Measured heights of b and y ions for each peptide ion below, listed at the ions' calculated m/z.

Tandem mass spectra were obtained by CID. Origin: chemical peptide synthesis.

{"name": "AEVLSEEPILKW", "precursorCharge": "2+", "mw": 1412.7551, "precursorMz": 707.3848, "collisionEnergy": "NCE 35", "mass": [201.087, 205.097, 300.155, 333.192, 393.231, 413.239, 446.276, 457.753, 500.271, 501.269, 557.811, 559.360, 605.340, 607.345, 629.314, 656.413, 671.866, 758.357, 785.456, 855.409, 914.498, 968.494, 1001.530, 1081.578, 1114.614, 1209.672, 1213.683], "h": [3, 7, 18, 76, 1, 16, 21, 1, 7, 2, 6, 4, 26, 12, 19, 44, 2, 28, 20, 2, 16, 25, 82, 100, 21, 61, 6], "label": ["b2", "y1", "b3", "y2", "y6++", "b4", "y3", "y7++", "b5", "y8++", "y9++", "y4", "b11++", "y10++", "b6", "y5", "y11++", "b7", "y6", "b8", "y7", "b9", "y8", "b10", "y9", "b11", "y10"]}

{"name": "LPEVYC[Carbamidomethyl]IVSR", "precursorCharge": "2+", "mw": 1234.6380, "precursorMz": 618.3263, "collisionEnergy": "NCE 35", "mass": [175.119, 211.144, 262.151, 340.187, 361.219, 399.202, 439.255, 474.303, 513.258, 561.784, 602.318, 634.334, 762.349, 797.397, 875.433, 896.466, 974.502, 1025.508, 1061.534, 1122.561], "h": [1, 4, 6, 7, 7, 3, 8, 6, 2, 100, 25, 15, 2, 38, 2, 14, 3, 15, 1, 2], "label": ["y1", "b2", "y2", "b3", "y3", "y6++", "b4", "y4", "y8++", "y9++", "b5", "y5", "b6", "y6", "b7", "y7", "b8", "y8", "b9", "y9"]}

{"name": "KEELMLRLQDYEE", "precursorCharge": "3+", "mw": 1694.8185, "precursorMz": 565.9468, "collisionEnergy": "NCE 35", "mass": [258.145, 277.103, 316.160, 387.187, 440.166, 450.752, 507.294, 533.264, 555.193, 571.324, 598.784, 628.837, 631.312, 655.326, 683.252, 710.369, 719.848, 744.396, 774.890, 784.369, 796.336, 900.497, 952.437, 1013.581, 1065.521], "h": [1, 2, 1, 1, 1, 3, 1, 1, 3, 4, 1, 8, 1, 1, 1, 28, 1, 1, 100, 1, 1, 1, 1, 1, 1], "label": ["b2", "y2", "b5++", "b3", "y3", "b7++", "b8++", "y8++", "y4", "b9++", "y9++", "b10++", "b5", "y10++", "y5", "b11++", "y11++", "b6", "b12++", "y12++", "y6", "b7", "y7", "b8", "y8"]}

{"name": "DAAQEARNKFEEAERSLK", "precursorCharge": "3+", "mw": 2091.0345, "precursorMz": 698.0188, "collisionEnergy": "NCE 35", "mass": [252.169, 258.108, 260.197, 347.229, 352.208, 386.167, 416.730, 481.251, 492.746, 503.330, 515.210, 554.785, 566.281, 586.247, 618.833, 630.802, 632.373, 703.410, 730.842, 742.348, 753.905, 789.423, 795.363, 832.452, 853.945, 856.391, 873.414, 916.930, 917.974, 953.492, 961.495, 973.472, 984.486, 1108.563, 1131.554, 1236.658, 1260.597, 1350.701, 1389.639, 1589.719], "h": [1, 11, 5, 7, 3, 5, 8, 8, 8, 20, 11, 34, 49, 7, 15, 40, 25, 14, 9, 14, 11, 55, 22, 45, 63, 17, 25, 27, 42, 45, 53, 100, 26, 27, 4, 1, 4, 1, 1, 1], "label": ["y4++", "b3", "y2", "y3", "y6++", "b4", "y7++", "y8++", "b9++", "y4", "b5", "y9++", "b10++", "b6", "y10++", "b11++", "y5", "y6", "b13++", "b7", "y12++", "y13++", "b14++", "y7", "y14++", "b8", "b15++", "b16++", "y15++", "y16++", "y8", "b17++", "b9", "y9", "b10", "y10", "b11", "y11", "b12", "b14"]}

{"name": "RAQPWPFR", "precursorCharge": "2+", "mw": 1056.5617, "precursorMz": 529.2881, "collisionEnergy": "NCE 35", "mass": [175.119, 227.132, 228.146, 303.163, 320.172, 322.187, 351.690, 356.204, 368.698, 415.719, 419.240, 442.232, 451.238, 453.257, 605.319, 639.336, 702.372, 736.389, 830.431, 883.457, 901.468], "h": [36, 1, 4, 2, 10, 3, 1, 31, 4, 2, 21, 5, 1, 6, 3, 100, 45, 2, 11, 76, 44], "label": ["y1", "b4++", "b2", "y4++", "b5++", "y2", "y5++", "b3", "b6++", "y6++", "y3", "b7++", "y7++", "b4", "y4", "b5", "y5", "b6", "y6", "b7", "y7"]}

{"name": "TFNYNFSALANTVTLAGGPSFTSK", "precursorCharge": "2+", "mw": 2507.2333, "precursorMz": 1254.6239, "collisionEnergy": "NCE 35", "mass": [363.166, 482.261, 526.230, 569.293, 633.340, 640.273, 666.346, 690.362, 723.367, 780.389, 782.422, 787.341, 851.426, 861.457, 874.373, 945.410, 964.510, 992.013, 1058.494, 1065.557, 1129.531, 1130.566, 1164.626, 1204.100, 1243.574, 1265.674, 1344.622, 1379.717, 1443.690, 1450.754, 1544.738, 1563.838, 1634.875, 1657.822, 1721.907, 1728.859, 1785.881, 1842.902, 1868.975, 1939.955, 1983.018], "h": [1, 3, 3, 1, 1, 4, 18, 1, 20, 88, 1, 8, 100, 1, 4, 8, 30, 4, 13, 86, 13, 22, 24, 1, 4, 23, 7, 56, 15, 73, 7, 55, 28, 16, 33, 18, 7, 5, 19, 1, 8], "label": ["b3", "y4", "b4", "y5", "y13++", "b5", "y6", "y14++", "y7", "y8", "y16++", "b6", "y9", "y18++", "b7", "b8", "y10", "y20++", "b9", "y11", "b10", "y22++", "y12", "y23++", "b11", "y13", "b12", "y14", "b13", "y15", "b14", "y16", "y17", "b15", "y18", "b16", "b17", "b18", "y19", "b19", "y20"]}

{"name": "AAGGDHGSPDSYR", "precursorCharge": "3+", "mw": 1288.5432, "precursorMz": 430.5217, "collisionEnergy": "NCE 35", "mass": [143.081, 175.119, 200.103, 213.111, 255.109, 257.124, 319.151, 327.136, 338.182, 362.667, 372.151, 375.662, 391.177, 425.214, 459.707, 509.210, 517.220, 540.241, 545.731, 558.223, 566.232, 574.242, 609.760, 637.294, 653.264, 724.326, 781.348, 865.344, 918.406, 952.375], "h": [5, 1, 1, 1, 1, 1, 6, 1, 1, 1, 1, 1, 1, 1, 1, 1, 1, 1, 2, 1, 1, 100, 10, 2, 2, 1, 1, 1, 1, 1], "label": ["b2", "y1", "b3", "y3++", "b6++", "b4", "y5++", "b8++", "y2", "y6++", "b5", "b9++", "y7++", "y3", "y8++", "b6", "y9++", "y4", "y10++", "b12++", "b7", "y11++", "y12++", "y5", "b8", "y6", "y7", "b10", "y8", "b11"]}

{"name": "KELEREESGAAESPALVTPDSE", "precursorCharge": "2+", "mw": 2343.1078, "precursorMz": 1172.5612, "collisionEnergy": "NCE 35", "mass": [350.119, 371.229, 447.172, 500.271, 548.220, 647.288, 656.373, 665.318, 708.834, 757.360, 760.372, 785.415, 792.879, 831.409, 849.421, 898.955, 914.458, 922.929, 928.462, 949.479, 987.450, 1001.490, 1015.494, 1043.992, 1055.519, 1058.511, 1099.035, 1108.514, 1129.548, 1144.537, 1200.585, 1215.574, 1286.611, 1329.628, 1343.633, 1416.660, 1430.665, 1513.713, 1559.707, 1584.750, 1688.750, 1697.834, 1796.902, 1844.851, 1897.950, 1973.893], "h": [1, 1, 41, 2, 67, 6, 4, 1, 1, 3, 7, 8, 7, 3, 25, 67, 25, 2, 41, 85, 1, 9, 31, 1, 100, 8, 19, 6, 31, 4, 23, 7, 1, 77, 4, 44, 8, 2, 2, 21, 1, 25, 76, 4, 22, 1], "label": ["y3", "b3", "y4", "b4", "y5", "y6", "b5", "b12++", "b13++", "b14++", "y7", "b6", "b15++", "y8", "b16++", "b17++", "b7", "y18++", "y9", "b18++", "y19++", "b8", "y10", "y20++", "b20++", "b9", "b21++", "y21++", "b10", "y11", "b11", "y12", "y13", "b12", "y14", "b13", "y15", "b14", "y16", "b15", "y17", "b16", "b17", "y18", "b18", "y19"]}

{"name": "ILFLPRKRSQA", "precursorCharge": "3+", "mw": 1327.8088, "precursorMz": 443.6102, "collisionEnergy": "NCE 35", "mass": [218.114, 227.175, 231.127, 295.174, 370.745, 373.225, 374.244, 421.751, 434.792, 478.293, 487.328, 551.828, 556.359, 584.381, 608.370, 620.388, 842.495, 955.580], "h": [3, 14, 1, 1, 1, 1, 1, 6, 27, 3, 1, 100, 9, 1, 25, 2, 1, 1], "label": ["y2", "b2", "y4++", "y5++", "b6++", "y6++", "b3", "y7++", "b7++", "y8++", "b4", "y9++", "b9++", "b5", "y10++", "b10++", "y7", "y8"]}

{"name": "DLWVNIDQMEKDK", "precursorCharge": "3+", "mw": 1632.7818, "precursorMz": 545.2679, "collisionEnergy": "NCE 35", "mass": [229.118, 260.142, 262.140, 389.692, 390.235, 415.198, 447.205, 514.266, 519.277, 560.769, 610.303, 628.309, 650.318, 686.832, 703.343, 741.393, 759.885, 778.376, 856.420, 893.403, 984.479, 1006.487, 1120.530, 1219.599, 1244.562, 1372.657], "h": [6, 1, 1, 1, 1, 4, 1, 2, 1, 4, 16, 1, 1, 1, 100, 1, 13, 1, 1, 1, 1, 1, 1, 1, 1, 1], "label": ["b2", "y4++", "y2", "y6++", "y3", "b3", "y7++", "b4", "y4", "y9++", "y10++", "b5", "y5", "b11++", "y11++", "b6", "y12++", "y6", "b7", "y7", "b8", "y8", "y9", "y10", "b10", "b11"]}

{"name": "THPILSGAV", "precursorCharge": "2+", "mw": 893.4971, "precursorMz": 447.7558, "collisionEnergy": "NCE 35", "mass": [189.123, 225.129, 239.114, 246.145, 325.187, 333.177, 336.167, 353.698, 389.216, 397.232, 446.261, 449.251, 559.345, 562.335, 649.367, 656.398, 706.388, 777.425, 793.457], "h": [11, 1, 25, 2, 1, 7, 1, 1, 61, 2, 1, 1, 1, 6, 2, 20, 21, 100, 1], "label": ["y2", "b4++", "b2", "y3", "b6++", "y4", "b3", "b7++", "b8++", "y8++", "y5", "b4", "y6", "b5", "b6", "y7", "b7", "b8", "y8"]}

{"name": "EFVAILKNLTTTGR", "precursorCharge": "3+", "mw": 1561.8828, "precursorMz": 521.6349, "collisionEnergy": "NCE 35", "mass": [167.098, 175.119, 217.622, 232.140, 268.145, 277.118, 324.687, 333.188, 376.187, 381.709, 401.247, 434.236, 445.756, 447.224, 458.269, 502.298, 514.811, 535.283, 558.840, 560.308, 565.334, 594.359, 615.858, 643.893, 648.367, 666.382, 673.392, 694.893, 717.427, 762.410, 801.487, 890.505, 915.530, 1028.614, 1116.674, 1129.662, 1286.779], "h": [1, 1, 2, 7, 4, 6, 2, 15, 5, 4, 3, 75, 15, 3, 3, 100, 2, 48, 33, 4, 22, 47, 1, 28, 13, 2, 4, 1, 1, 3, 1, 1, 3, 1, 1, 1, 1], "label": ["y3++", "y1", "y4++", "y2", "y5++", "b2", "y6++", "y3", "b3", "y7++", "b7++", "y4", "y8++", "b4", "b8++", "y9++", "b9++", "y5", "y10++", "b5", "b10++", "y11++", "b11++", "y12++", "y6", "b12++", "b6", "b13++", "y13++", "y7", "b7", "y8", "b8", "b9", "y10", "b10", "y12"]}

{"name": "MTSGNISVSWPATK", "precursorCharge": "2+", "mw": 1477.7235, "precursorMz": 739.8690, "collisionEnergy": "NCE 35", "mass": [233.095, 248.160, 319.198, 320.127, 377.149, 416.250, 438.235, 491.192, 494.777, 551.798, 580.309, 602.330, 604.276, 623.825, 674.349, 689.362, 691.308, 788.430, 790.376, 875.462, 877.408, 988.546, 1063.488, 1102.589, 1159.611, 1160.541, 1231.578, 1246.643, 1332.625, 1347.690], "h": [2, 2, 2, 1, 1, 60, 3, 6, 1, 1, 1, 23, 21, 12, 11, 54, 6, 19, 9, 100, 8, 18, 20, 6, 7, 2, 2, 17, 5, 1], "label": ["b2", "y2", "y3", "b3", "b4", "y4", "y8++", "b5", "y9++", "y10++", "y11++", "y5", "b6", "y12++", "y13++", "y6", "b7", "y7", "b8", "y8", "b9", "y9", "b10", "y10", "y11", "b11", "b12", "y12", "b13", "y13"]}